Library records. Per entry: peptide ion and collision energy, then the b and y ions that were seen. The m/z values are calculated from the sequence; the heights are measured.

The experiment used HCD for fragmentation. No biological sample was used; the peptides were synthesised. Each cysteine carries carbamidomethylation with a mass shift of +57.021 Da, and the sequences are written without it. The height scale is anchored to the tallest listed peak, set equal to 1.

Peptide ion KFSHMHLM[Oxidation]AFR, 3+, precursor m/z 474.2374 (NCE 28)
mz:175.119 ab:0.31 = y1
mz:276.171 ab:0.05 = b2
mz:327.176 ab:0.05 = y5^2+
mz:384.684 ab:0.13 = b6^2+
mz:393.224 ab:0.12 = y3
mz:395.705 ab:0.12 = y6^2+
mz:441.226 ab:0.15 = b7^2+
mz:461.225 ab:0.10 = y7^2+
mz:529.755 ab:0.21 = y8^2+
mz:540.260 ab:0.18 = y4
mz:573.271 ab:0.65 = y9^2+
mz:646.805 ab:1.00 = y10^2+
mz:653.344 ab:0.19 = y5
mz:790.403 ab:0.18 = y6
mz:921.443 ab:0.07 = y7

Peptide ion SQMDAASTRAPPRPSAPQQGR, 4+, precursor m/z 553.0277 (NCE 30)
mz:175.119 ab:0.01 = y1
mz:216.098 ab:0.17 = b2
mz:293.159 ab:0.01 = y5^2+
mz:347.138 ab:0.01 = b3
mz:420.720 ab:0.01 = y8^2+
mz:506.946 ab:0.01 = y14^3+
mz:535.957 ab:0.02 = y15^3+
mz:559.636 ab:0.07 = y16^3+
mz:583.315 ab:0.16 = y17^3+
mz:585.310 ab:0.01 = y5
mz:595.823 ab:0.02 = y11^2+
mz:621.658 ab:0.33 = y18^3+
mz:631.342 ab:0.01 = y12^2+
mz:665.338 ab:1.00 = y19^3+
mz:708.024 ab:0.02 = y20^3+
mz:840.432 ab:0.02 = y8

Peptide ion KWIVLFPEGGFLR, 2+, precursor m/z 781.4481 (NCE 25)
mz:175.119 ab:0.05 = y1
mz:288.203 ab:0.01 = y2
mz:315.182 ab:0.17 = b2
mz:428.266 ab:0.26 = b3
mz:527.334 ab:0.33 = b4
mz:549.314 ab:0.08 = y5
mz:640.418 ab:0.46 = b5
mz:678.357 ab:0.01 = y6
mz:717.401 ab:0.13 = y12^2+
mz:775.410 ab:1.00 = y7
mz:787.487 ab:0.50 = b6
mz:922.478 ab:0.66 = y8
mz:1013.582 ab:0.03 = b8
mz:1035.562 ab:0.44 = y9
mz:1127.625 ab:0.01 = b10
mz:1134.631 ab:0.35 = y10
mz:1247.715 ab:0.25 = y11
mz:1387.777 ab:0.01 = b12
mz:1433.794 ab:0.05 = y12

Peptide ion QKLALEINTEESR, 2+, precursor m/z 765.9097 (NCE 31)
mz:175.119 ab:0.08 = y1
mz:257.161 ab:0.08 = b2
mz:262.151 ab:0.15 = y2
mz:370.245 ab:0.24 = b3
mz:391.194 ab:0.07 = y3
mz:441.282 ab:0.07 = b4
mz:520.236 ab:0.07 = y4
mz:554.366 ab:0.04 = b5
mz:621.284 ab:0.07 = y5
mz:701.880 ab:0.17 = y12^2+
mz:735.327 ab:0.35 = y6
mz:848.411 ab:0.50 = y7
mz:977.453 ab:0.84 = y8
mz:1090.537 ab:0.77 = y9
mz:1161.575 ab:0.94 = y10
mz:1274.659 ab:1.00 = y11
mz:1402.754 ab:0.02 = y12

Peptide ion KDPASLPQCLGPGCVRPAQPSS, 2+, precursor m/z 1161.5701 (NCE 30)
mz:244.129 ab:0.25 = b2
mz:290.135 ab:0.07 = y3
mz:499.251 ab:0.13 = b5
mz:612.335 ab:1.00 = b6
mz:742.384 ab:0.10 = y7
mz:841.453 ab:0.10 = y8
mz:855.906 ab:0.48 = y16^2+
mz:1017.006 ab:0.31 = b19^2+
mz:1040.009 ab:0.79 = y20^2+
mz:1097.523 ab:0.16 = y21^2+
mz:1155.557 ab:0.32 = y11
mz:1212.579 ab:0.40 = y12
mz:1710.805 ab:0.14 = y16

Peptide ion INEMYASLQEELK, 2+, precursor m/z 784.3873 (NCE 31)
mz:147.113 ab:0.09 = y1
mz:228.134 ab:0.63 = b2
mz:260.197 ab:0.10 = y2
mz:357.177 ab:0.81 = b3
mz:389.239 ab:0.09 = y3
mz:488.217 ab:0.07 = b4
mz:518.282 ab:0.22 = y4
mz:540.782 ab:0.01 = y9^2+
mz:646.341 ab:0.22 = y5
mz:651.281 ab:0.02 = b5
mz:722.318 ab:0.02 = b6
mz:759.425 ab:0.24 = y6
mz:809.350 ab:0.01 = b7
mz:846.457 ab:0.60 = y7
mz:917.494 ab:0.93 = y8
mz:1080.557 ab:1.00 = y9
mz:1211.598 ab:0.46 = y10
mz:1340.640 ab:0.36 = y11
mz:1454.683 ab:0.12 = y12

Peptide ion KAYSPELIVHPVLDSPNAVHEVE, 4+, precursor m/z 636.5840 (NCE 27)
mz:148.060 ab:1.00 = y1
mz:200.139 ab:0.04 = b2
mz:247.129 ab:0.07 = y2
mz:363.203 ab:0.04 = b3
mz:376.171 ab:0.02 = y3
mz:447.719 ab:0.56 = y8^2+
mz:491.235 ab:0.06 = y9^2+
mz:513.230 ab:0.12 = y4
mz:547.287 ab:0.02 = b5
mz:550.635 ab:0.08 = b15^3+
mz:569.816 ab:0.15 = b10^2+
mz:585.641 ab:0.05 = y16^3+
mz:612.299 ab:0.16 = y5
mz:618.343 ab:0.11 = b11^2+
mz:644.679 ab:0.03 = b18^3+
mz:667.877 ab:0.24 = b12^2+
mz:676.330 ab:0.09 = b6
mz:683.336 ab:0.15 = y6
mz:723.388 ab:0.06 = b20^3+
mz:724.419 ab:0.16 = b13^2+
mz:766.402 ab:0.39 = b21^3+
mz:781.932 ab:0.46 = b14^2+
mz:797.379 ab:0.14 = y7
mz:799.425 ab:0.23 = b22^3+
mz:805.745 ab:0.06 = y22^3+
mz:825.448 ab:0.75 = b15^2+
mz:877.957 ab:0.06 = y16^2+
mz:894.432 ab:0.11 = y8
mz:1138.625 ab:0.05 = b10

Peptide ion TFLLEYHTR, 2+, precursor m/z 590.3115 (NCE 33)
mz:175.119 ab:0.09 = y1
mz:249.123 ab:1.00 = b2
mz:276.167 ab:0.11 = y2
mz:288.648 ab:0.02 = y4^2+
mz:353.169 ab:0.03 = y5^2+
mz:362.207 ab:0.29 = b3
mz:409.711 ab:0.13 = y6^2+
mz:413.226 ab:0.15 = y3
mz:466.253 ab:0.15 = y7^2+
mz:475.292 ab:0.02 = b4
mz:539.788 ab:0.05 = y8^2+
mz:576.289 ab:0.46 = y4
mz:604.334 ab:0.01 = b5
mz:705.331 ab:0.74 = y5
mz:767.397 ab:0.01 = b6
mz:818.416 ab:0.90 = y6
mz:904.456 ab:0.01 = b7
mz:931.500 ab:0.82 = y7
mz:1078.568 ab:0.03 = y8

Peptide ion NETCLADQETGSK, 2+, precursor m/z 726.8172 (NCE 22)
mz:147.113 ab:0.08 = y1
mz:234.145 ab:0.05 = y2
mz:244.093 ab:0.59 = b2
mz:291.166 ab:0.18 = y3
mz:345.140 ab:0.18 = b3
mz:392.214 ab:0.17 = y4
mz:505.171 ab:0.11 = b4
mz:521.257 ab:0.11 = y5
mz:554.751 ab:0.10 = y10^2+
mz:605.274 ab:0.36 = y11^2+
mz:618.255 ab:0.16 = b5
mz:649.315 ab:0.16 = y6
mz:669.796 ab:0.08 = y12^2+
mz:689.292 ab:0.14 = b6
mz:764.342 ab:0.57 = y7
mz:835.379 ab:1.00 = y8
mz:948.463 ab:0.42 = y9
mz:1108.494 ab:0.51 = y10
mz:1162.468 ab:0.04 = b10
mz:1209.542 ab:0.47 = y11

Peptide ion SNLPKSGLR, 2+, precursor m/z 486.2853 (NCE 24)
mz:175.119 ab:0.03 = y1
mz:202.082 ab:0.56 = b2
mz:315.166 ab:0.18 = b3
mz:329.206 ab:0.18 = y6^2+
mz:345.224 ab:0.03 = y3
mz:385.748 ab:0.19 = y7^2+
mz:412.219 ab:0.01 = b4
mz:432.257 ab:0.06 = y4
mz:442.769 ab:0.04 = y8^2+
mz:560.352 ab:0.04 = y5
mz:657.404 ab:1.00 = y6
mz:770.488 ab:0.08 = y7
mz:797.452 ab:0.01 = b8